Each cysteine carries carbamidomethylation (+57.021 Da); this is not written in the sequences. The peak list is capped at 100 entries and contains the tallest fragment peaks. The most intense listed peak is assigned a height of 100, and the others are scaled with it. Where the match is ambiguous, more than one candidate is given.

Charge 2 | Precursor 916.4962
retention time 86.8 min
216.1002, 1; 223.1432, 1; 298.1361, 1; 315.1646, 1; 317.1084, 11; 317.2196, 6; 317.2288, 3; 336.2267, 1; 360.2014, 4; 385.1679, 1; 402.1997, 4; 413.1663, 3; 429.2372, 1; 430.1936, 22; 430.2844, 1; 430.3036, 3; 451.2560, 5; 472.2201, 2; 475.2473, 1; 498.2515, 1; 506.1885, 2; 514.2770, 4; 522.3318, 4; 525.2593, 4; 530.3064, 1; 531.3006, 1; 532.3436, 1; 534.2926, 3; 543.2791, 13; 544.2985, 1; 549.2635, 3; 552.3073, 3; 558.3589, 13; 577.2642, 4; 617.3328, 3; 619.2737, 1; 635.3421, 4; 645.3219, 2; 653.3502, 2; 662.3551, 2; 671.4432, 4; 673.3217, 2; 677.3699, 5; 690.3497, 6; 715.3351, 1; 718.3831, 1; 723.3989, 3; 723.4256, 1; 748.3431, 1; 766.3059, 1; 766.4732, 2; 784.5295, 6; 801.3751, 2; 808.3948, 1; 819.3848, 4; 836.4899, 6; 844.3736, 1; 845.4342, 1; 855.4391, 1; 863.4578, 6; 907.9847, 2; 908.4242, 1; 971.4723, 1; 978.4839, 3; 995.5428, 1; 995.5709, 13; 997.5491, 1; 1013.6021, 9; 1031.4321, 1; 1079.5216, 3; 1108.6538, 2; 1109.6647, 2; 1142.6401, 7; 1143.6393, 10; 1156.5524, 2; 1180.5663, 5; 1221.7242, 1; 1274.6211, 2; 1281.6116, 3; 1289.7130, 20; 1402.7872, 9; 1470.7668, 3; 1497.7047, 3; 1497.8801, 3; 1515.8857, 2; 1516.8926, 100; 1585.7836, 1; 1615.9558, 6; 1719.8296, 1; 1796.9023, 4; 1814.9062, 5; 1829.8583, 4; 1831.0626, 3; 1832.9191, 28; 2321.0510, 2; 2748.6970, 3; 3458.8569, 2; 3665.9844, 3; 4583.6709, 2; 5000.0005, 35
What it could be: {"NSDIIFENDILQIGIK": "35%", "NSDILFENDLIQIGIK": "30%", "NSDIIFENDIIQIGIK": "30%"}
Mass alone cannot separate the I and L versions.
Observed mass: 1830.978 Da
Matched peaks (best match):
317.2196 → y3
430.3036 → y4
558.3589 → y5
671.4432 → y6
784.5295 → y7
1013.6021 → y9
1142.6401 → y10
1289.7130 → y11
1402.7872 → y12
1515.8857 → y13
317.1084 → b3
430.1936 → b4
543.2791 → b5
690.3497 → b6
819.3848 → b7
1274.6211 → b11
995.5709 → y9-H2O
1497.8801 → y13-H2O
413.1663 → b4-NH3
525.2593 → b5-H2O
673.3217 → b6-NH3
801.3751 → b7-H2O
1031.4321 → b9-NH3
402.1997 → a4
662.3551 → a6
907.9847 → precursor-NH3^2+
429.2372 → int SDII
506.1885 → int FEND

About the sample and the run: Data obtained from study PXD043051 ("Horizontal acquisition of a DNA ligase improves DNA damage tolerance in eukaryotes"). Sample species: Adineta vaga. Digestion: trypsin. Acquisition was done on timsTOF Pro.